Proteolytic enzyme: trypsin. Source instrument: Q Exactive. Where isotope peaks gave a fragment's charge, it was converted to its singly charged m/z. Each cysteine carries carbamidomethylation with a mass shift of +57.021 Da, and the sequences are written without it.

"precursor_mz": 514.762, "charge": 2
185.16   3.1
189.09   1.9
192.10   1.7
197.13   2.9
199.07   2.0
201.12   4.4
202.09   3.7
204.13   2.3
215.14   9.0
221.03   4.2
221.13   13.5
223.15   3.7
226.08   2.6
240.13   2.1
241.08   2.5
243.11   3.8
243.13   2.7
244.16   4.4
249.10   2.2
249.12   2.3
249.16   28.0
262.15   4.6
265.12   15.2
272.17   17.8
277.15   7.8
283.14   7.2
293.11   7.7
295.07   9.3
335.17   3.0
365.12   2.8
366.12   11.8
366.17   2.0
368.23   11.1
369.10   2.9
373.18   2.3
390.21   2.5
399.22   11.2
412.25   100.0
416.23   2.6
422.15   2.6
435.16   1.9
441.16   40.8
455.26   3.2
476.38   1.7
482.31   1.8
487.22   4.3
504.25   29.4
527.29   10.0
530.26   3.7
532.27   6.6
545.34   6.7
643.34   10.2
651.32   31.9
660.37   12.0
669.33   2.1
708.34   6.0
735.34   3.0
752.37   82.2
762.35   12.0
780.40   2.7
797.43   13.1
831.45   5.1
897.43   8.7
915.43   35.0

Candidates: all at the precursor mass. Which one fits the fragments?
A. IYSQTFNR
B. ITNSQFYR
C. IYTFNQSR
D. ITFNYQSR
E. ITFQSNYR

Answer C: IYTFNQSR. Matches among the b and y ions: 3 for A, 2 for B, 7 for C, 4 for D and 2 for E.

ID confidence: 99%
Fragment ions:
* 262.15 = y2
* 390.21 = y3
* 504.25 = y4
* 651.32 = y5
* 752.37 = y6
* 915.43 = y7
* 277.15 = b2
* 373.18 = y3-NH3
* 487.22 = y4-NH3
* 735.34 = y6-NH3
* 897.43 = y7-H2O
* 249.16 = a2